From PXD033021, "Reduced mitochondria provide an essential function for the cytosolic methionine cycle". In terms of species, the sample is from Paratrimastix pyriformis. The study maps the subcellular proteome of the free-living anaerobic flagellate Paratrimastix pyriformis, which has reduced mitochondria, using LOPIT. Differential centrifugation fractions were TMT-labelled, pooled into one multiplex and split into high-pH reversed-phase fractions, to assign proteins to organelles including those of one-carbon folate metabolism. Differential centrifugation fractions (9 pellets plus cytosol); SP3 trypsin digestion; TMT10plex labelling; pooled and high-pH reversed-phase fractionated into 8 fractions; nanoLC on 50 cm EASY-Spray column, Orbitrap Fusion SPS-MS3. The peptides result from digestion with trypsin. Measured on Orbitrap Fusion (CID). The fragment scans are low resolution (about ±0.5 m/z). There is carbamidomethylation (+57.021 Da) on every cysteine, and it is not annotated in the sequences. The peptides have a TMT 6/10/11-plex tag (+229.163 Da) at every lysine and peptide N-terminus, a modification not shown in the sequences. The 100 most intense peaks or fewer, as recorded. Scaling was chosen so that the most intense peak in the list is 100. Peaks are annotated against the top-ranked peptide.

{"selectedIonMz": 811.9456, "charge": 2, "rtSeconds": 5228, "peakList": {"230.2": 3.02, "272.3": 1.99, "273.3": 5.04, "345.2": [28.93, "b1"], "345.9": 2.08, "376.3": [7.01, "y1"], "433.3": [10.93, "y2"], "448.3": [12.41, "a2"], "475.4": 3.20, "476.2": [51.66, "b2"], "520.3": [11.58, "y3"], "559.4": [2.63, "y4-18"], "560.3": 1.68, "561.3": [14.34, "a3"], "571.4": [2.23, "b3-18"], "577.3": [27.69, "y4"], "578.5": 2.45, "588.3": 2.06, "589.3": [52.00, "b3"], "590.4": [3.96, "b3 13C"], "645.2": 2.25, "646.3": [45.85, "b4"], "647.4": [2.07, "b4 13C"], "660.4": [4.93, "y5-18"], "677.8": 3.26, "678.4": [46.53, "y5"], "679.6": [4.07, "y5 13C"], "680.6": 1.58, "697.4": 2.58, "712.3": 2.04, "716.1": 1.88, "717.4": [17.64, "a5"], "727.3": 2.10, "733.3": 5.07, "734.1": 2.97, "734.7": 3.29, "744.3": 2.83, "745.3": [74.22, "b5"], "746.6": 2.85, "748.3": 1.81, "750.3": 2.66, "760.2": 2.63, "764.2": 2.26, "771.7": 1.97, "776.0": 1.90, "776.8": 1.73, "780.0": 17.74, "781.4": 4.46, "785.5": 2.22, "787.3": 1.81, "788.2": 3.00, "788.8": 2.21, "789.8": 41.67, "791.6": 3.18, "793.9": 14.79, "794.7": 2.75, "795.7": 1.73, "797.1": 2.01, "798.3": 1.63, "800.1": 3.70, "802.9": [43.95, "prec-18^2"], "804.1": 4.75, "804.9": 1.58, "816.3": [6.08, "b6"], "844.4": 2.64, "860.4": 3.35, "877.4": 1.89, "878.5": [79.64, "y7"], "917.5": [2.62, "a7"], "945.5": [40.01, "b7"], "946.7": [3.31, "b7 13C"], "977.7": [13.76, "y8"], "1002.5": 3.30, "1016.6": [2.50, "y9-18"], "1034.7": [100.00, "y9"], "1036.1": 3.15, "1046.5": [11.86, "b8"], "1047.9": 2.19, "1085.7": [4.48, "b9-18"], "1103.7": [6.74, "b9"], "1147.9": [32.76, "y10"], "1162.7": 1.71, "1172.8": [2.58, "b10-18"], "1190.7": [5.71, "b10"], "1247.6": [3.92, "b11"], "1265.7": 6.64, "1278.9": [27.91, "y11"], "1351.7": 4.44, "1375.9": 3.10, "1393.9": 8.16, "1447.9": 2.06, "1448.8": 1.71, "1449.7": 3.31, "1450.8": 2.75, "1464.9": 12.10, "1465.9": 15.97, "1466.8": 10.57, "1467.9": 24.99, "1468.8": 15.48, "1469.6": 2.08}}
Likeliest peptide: DMIGVAETGSGK
Match probability: 99%
Modifications: only the fixed ones | Intensity explained: 72% | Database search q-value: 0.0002 | Protein: RNA helicase (PAPYR_7785, A0ABQ8UFG0) | Protein positions: 503-514 | Organism: Paratrimastix pyriformis | Measured neutral mass: 1621.877 Da | Order taken from the database: none